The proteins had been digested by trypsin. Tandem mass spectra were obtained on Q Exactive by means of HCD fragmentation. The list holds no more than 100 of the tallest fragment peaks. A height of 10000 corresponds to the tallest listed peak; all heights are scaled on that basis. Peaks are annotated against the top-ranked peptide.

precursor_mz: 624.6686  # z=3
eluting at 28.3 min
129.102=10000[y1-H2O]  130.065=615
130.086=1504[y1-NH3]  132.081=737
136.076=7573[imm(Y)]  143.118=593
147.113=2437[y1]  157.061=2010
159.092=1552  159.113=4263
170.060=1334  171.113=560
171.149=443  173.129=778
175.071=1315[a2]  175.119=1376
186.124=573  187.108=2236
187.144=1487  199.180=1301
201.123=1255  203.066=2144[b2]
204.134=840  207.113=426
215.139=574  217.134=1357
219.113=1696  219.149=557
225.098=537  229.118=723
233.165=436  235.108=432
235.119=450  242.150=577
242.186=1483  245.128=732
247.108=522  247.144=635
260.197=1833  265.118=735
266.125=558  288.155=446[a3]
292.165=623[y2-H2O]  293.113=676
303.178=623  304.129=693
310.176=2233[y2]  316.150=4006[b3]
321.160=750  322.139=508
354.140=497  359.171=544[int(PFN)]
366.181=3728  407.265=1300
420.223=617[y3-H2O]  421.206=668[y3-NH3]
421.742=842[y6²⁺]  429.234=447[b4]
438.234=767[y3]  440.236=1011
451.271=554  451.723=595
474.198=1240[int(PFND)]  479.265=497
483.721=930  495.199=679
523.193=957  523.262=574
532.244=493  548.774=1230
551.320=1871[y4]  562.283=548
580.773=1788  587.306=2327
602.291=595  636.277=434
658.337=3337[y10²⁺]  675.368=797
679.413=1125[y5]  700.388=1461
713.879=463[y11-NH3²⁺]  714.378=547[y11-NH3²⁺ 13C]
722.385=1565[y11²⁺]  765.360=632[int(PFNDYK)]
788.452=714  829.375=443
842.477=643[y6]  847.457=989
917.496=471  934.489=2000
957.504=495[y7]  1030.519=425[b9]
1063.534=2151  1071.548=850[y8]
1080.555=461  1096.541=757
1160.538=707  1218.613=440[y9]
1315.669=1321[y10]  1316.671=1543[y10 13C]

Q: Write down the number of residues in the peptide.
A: 15 amino acid residues.

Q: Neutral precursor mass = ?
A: That works out to 1870.984 Da: (m/z − 1.00728) × 3.

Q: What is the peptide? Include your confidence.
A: SDIIKPFNDYKIQYK
Assignment confidence: 0.99

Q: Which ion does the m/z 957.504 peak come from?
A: m/z 957.504 is assigned as y7, that is, the last 7 residues (DYKIQYK), charge 1+.

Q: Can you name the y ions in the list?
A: y1, y2, y3, y4, y5, y6, y7, y8, y9, y10 and y11.

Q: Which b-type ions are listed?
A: b2, b3, b4 and b9.